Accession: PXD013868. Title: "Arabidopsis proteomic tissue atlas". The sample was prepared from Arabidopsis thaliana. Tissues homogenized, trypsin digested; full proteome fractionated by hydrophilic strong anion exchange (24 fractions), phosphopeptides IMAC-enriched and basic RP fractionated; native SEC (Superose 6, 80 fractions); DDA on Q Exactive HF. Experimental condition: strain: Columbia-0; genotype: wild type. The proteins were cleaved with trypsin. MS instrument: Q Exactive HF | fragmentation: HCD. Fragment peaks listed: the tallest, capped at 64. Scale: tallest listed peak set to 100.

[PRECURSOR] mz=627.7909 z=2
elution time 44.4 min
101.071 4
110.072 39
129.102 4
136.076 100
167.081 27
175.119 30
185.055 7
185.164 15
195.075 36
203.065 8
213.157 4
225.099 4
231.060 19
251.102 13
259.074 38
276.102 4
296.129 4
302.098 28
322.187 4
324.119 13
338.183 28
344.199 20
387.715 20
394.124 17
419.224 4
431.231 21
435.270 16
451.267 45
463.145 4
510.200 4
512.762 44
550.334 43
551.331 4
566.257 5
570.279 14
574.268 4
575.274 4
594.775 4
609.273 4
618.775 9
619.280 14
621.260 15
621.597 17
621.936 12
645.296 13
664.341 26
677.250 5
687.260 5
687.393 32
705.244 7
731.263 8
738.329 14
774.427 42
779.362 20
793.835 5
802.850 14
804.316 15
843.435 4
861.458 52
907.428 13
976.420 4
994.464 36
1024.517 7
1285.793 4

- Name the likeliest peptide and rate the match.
  DDYSSHVIYR (very high)

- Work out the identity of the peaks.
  {"y1": 175.119, "y2": 338.183, "y3": 451.267, "y4": 550.334, "y5": 687.393, "y5++": 344.199, "y6": 774.427, "y6++": 387.715, "y7": 861.458, "y7++": 431.231, "y8": 1024.517, "y8++": 512.762, "y9++": 570.279, "b2": 231.060, "b3": 394.124, "b6": 705.244, "b7": 804.316, "y7-H2O": 843.435, "b4-H2O": 463.145, "a2": 203.065, "a6": 677.250, "p-H2O++": 618.775, "p-NH3++": 619.280, "int. VI-CO": 185.164, "int. VI": 213.157, "int. SH": 225.099, "int. YS": 251.102, "H immonium": 110.072, "Y immonium": 136.076}

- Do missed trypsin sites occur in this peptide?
  No.

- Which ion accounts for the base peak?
  mz=136.076; ion=Y immonium; description=the immonium ion of tyrosine

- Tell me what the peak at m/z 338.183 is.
  What appears at m/z 338.183 is y2, namely the last 2 residues (YR), charge 1+.